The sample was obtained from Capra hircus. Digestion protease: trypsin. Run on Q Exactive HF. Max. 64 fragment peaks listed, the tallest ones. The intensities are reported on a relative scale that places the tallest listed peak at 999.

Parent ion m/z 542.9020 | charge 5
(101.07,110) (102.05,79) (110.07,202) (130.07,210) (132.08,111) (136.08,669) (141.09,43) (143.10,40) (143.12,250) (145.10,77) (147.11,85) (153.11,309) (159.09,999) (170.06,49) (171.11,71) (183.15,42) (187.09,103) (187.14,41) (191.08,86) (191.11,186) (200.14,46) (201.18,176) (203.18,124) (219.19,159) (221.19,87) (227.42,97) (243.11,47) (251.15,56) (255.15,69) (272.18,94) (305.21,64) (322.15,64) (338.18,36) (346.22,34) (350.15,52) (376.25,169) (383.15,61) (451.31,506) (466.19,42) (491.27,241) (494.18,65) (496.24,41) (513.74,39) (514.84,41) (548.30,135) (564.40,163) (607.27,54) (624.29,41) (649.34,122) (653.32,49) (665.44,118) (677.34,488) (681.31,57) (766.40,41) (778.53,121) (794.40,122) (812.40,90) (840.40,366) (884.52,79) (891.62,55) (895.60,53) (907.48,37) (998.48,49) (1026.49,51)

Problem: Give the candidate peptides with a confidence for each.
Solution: [+304.2054]-ADGEYWLGLQNMHLLTLK[+304.2054]
Probability correct: 0.99

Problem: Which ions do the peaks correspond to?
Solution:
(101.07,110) [Q immonium] (102.05,79) [E immonium] (110.07,202) [H immonium] (130.07,210) [unknown] (132.08,111) [unknown] (136.08,669) [Y immonium] (141.09,43) [unknown] (143.10,40) [unknown] (143.12,250) [internal LG-CO] (145.10,77) [unknown] (147.11,85) [unknown] (153.11,309) [unknown] (159.09,999) [W immonium] (170.06,49) [unknown] (171.11,71) [internal LG] (183.15,42) [unknown] (187.09,103) [unknown] (187.14,41) [unknown] (191.08,86) [unknown] (191.11,186) [unknown] (200.14,46) [unknown] (201.18,176) [unknown] (203.18,124) [unknown] (219.19,159) [unknown] (221.19,87) [unknown] (227.42,97) [unknown] (243.11,47) [internal QN] (251.15,56) [internal HL] (255.15,69) [unknown] (272.18,94) [unknown] (305.21,64) [cleaved tag] (322.15,64) [internal YW-CO] (338.18,36) [unknown] (346.22,34) [unknown] (350.15,52) [internal YW] (376.25,169) [b1] (383.15,61) [internal NMH] (451.31,506) [y1] (466.19,42) [unknown] (491.27,241) [b2] (494.18,65) [unknown] (496.24,41) [unknown] (513.74,39) [unknown] (514.84,41) [y6++] (548.30,135) [b3] (564.40,163) [y2] (607.27,54) [unknown] (624.29,41) [unknown] (649.34,122) [a4] (653.32,49) [unknown] (665.44,118) [y3] (677.34,488) [b4] (681.31,57) [unknown] (766.40,41) [unknown] (778.53,121) [y4] (794.40,122) [unknown] (812.40,90) [a5] (840.40,366) [b5] (884.52,79) [unknown] (891.62,55) [y5] (895.60,53) [unknown] (907.48,37) [unknown] (998.48,49) [a6] (1026.49,51) [b6]

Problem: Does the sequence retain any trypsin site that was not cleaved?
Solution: Missed cleavages: none.

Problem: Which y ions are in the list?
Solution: y1, y2, y3, y4, y5 and y6.

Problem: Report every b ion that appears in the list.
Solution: b1, b2, b3, b4, b5 and b6.

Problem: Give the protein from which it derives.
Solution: Microfibril-associated glycoprotein 4 (A0A8C2XRV6), residues 186 to 203 (other genes whose proteins hold it: 2).